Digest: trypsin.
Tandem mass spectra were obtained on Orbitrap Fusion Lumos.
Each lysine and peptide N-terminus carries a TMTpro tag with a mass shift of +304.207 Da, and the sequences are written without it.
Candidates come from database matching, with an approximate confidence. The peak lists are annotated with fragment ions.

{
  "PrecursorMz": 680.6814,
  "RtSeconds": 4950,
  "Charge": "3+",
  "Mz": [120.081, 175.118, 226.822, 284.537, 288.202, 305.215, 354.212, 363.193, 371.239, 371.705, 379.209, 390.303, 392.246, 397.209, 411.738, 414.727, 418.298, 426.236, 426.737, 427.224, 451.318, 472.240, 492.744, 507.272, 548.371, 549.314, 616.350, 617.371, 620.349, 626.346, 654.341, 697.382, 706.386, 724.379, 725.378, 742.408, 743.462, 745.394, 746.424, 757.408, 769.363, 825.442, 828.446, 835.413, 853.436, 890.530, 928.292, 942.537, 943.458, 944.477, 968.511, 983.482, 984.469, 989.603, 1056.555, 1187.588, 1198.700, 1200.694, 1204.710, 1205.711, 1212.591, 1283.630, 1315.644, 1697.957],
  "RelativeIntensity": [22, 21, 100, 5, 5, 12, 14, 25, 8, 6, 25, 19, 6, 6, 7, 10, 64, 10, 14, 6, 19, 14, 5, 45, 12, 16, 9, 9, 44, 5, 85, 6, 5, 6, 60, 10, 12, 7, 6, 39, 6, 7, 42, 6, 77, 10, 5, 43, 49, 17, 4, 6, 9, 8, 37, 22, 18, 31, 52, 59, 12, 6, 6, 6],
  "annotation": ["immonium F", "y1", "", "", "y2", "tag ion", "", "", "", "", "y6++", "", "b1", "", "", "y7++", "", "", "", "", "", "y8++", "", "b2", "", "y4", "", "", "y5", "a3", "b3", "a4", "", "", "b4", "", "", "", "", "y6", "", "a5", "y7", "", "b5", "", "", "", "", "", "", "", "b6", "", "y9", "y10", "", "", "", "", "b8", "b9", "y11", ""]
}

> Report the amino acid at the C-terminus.
Arginine, symbol R.

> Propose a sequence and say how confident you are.
SDFAQMLDAHANFLR - almost certain, 99%
Another precursor seems to contribute: LPVEFVPVR [z=2] - y3 371.239, y5 617.371, b4 743.462, b5 890.530, y8 942.537, b6 989.603